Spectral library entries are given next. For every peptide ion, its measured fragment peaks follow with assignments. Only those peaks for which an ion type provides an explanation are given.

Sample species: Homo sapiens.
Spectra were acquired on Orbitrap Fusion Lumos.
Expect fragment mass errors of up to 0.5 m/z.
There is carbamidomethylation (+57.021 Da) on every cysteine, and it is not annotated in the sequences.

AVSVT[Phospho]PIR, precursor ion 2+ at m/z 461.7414
-----
752.38 16 [y6]
655.40 14 [y6-H3PO4 iso1]
654.44 51 [y6-H3PO4]
568.35 12 [y5-H3PO4 iso1]
567.34 36 [y5-H3PO4]
412.97 10 [p-H3PO4(2+)]
385.25 20 [y3]
258.17 8 [b3]
240.16 6 [b3-H2O]
230.20 9 [a3]
175.13 13 [y1]
143.13 100 [a2]
-----
P(correct): 98%

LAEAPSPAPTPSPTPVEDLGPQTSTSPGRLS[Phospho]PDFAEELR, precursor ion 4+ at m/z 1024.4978
-----
1119.68 43 [b12]
1113.33 100 [y20(2+)]
1084.79 64 [y19(2+)]
977.55 54 [y8 iso1]
976.50 92 [y8]
935.55 65 [b10]
878.11 40 [y15(2+)]
784.00 32 [y13(2+)]
765.40 36 [y6 iso1]
764.48 65 [y6]
737.45 60 [b8]
723.67 42 [y19(3+)]
717.59 31 [y19-H2O(3+)]
551.35 33 [b6-H2O]
385.19 50 [b4]
314.21 33 [b3]
288.22 36 [y2]
185.12 66 [b2]
-----
P(correct): 85%
Competing matches: LAEAPSPAPTPSPTPVEDLGPQTSTS[Phospho]PGRLSPDFAEELR, probability 10%

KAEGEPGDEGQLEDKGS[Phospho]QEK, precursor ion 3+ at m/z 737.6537
-----
1099.66 4 [b11 iso1]
1098.62 5 [b11]
902.41 4 [y8-H3PO4]
855.77 3 [b17-H3PO4(2+)]
849.20 6 [y15(2+)]
800.32 24 [y14(2+)]
784.47 4 [b8]
773.56 5 [y7-H3PO4]
705.41 100 [p-H3PO4(3+)]
688.91 10 [b19(3+) or y19-H2O(3+)]
530.25 4 [y5-H3PO4]
516.30 3 [b5 iso1]
515.29 9 [b5]
200.14 4 [b2]
147.06 5 [y1]
129.03 16 [y1-H2O]
-----
P(correct): 99%